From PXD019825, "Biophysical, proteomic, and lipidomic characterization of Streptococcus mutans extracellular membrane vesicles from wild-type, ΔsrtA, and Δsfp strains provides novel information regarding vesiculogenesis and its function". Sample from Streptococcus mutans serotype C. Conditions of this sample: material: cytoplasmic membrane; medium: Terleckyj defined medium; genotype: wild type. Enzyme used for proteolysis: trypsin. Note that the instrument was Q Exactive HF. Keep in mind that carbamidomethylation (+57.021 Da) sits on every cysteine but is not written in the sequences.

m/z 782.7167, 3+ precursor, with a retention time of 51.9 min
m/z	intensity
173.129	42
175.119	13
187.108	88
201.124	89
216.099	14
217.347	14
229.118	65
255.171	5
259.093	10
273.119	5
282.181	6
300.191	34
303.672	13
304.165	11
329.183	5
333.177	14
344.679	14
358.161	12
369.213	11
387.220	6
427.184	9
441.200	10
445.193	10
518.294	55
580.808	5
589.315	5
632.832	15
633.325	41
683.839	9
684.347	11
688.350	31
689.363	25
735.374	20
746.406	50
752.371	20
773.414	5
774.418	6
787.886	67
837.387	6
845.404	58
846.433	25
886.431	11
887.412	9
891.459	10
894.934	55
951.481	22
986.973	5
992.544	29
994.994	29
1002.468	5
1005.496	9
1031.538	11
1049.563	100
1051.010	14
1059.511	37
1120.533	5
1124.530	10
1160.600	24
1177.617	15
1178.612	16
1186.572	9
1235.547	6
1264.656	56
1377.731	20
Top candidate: VEESLVDAHYSVLTDNRNER, probability 0.99
PTMs: none
Calculated monoisotopic mass: 2345.1248 Da
Mass error: +1.5 ppm
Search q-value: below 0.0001
From protein: Proline--tRNA ligase (proS, Q8DSJ9)
Location: 542-561
Taxon: Streptococcus mutans
Measured neutral mass: 2345.128 Da
Order not shown by the fragments: V1-E2, Y10-D15, N16-N18
Marked peaks:
173.129	42	unassigned
175.119	13	y(1)
187.108	88	unassigned
201.124	89	a(2)
216.099	14	unassigned
217.347	14	unassigned
229.118	65	b(2)
255.171	5	unassigned
259.093	10	EE internal
273.119	5	unassigned
282.181	6	unassigned
300.191	34	unassigned
303.672	13	unassigned
304.165	11	y(2)
329.183	5	unassigned
333.177	14	unassigned
344.679	14	y(5)^2
358.161	12	b(3)
369.213	11	unassigned
387.220	6	unassigned
427.184	9	b(4)-H2O
441.200	10	unassigned
445.193	10	b(4)
518.294	55	unassigned
580.808	5	unassigned
589.315	5	unassigned
632.832	15	unassigned
633.325	41	unassigned
683.839	9	y(11)^2
684.347	11	y(11)^2 13C
688.350	31	y(5)
689.363	25	unassigned
735.374	20	unassigned
746.406	50	unassigned
752.371	20	y(12)^2
773.414	5	unassigned
774.418	6	unassigned
787.886	67	y(13)^2
837.387	6	unassigned
845.404	58	y(14)^2
846.433	25	unassigned
886.431	11	y(15)-NH3^2
887.412	9	unassigned
891.459	10	unassigned
894.934	55	y(15)^2
951.481	22	y(16)^2
986.973	5	unassigned
992.544	29	unassigned
994.994	29	y(17)^2
1002.468	5	unassigned
1005.496	9	unassigned
1031.538	11	unassigned
1049.563	100	unassigned
1051.010	14	y(18)-NH3^2
1059.511	37	y(18)^2
1120.533	5	unassigned
1124.530	10	unassigned
1160.600	24	unassigned
1177.617	15	unassigned
1178.612	16	unassigned
1186.572	9	y(10)-NH3
1235.547	6	unassigned
1264.656	56	unassigned
1377.731	20	unassigned
Probable co-eluting peptide: SVLSQGFVLDGKGEK/2 at m/z 782.42, with b(2) 187.108, b(3) 300.191, y(3) 333.177, y(5) 518.294, y(6) 633.325, y(7) 746.406, y(9) 992.544, y(10) 1049.563, y(11) 1177.617, y(12) 1264.656, y(13) 1377.731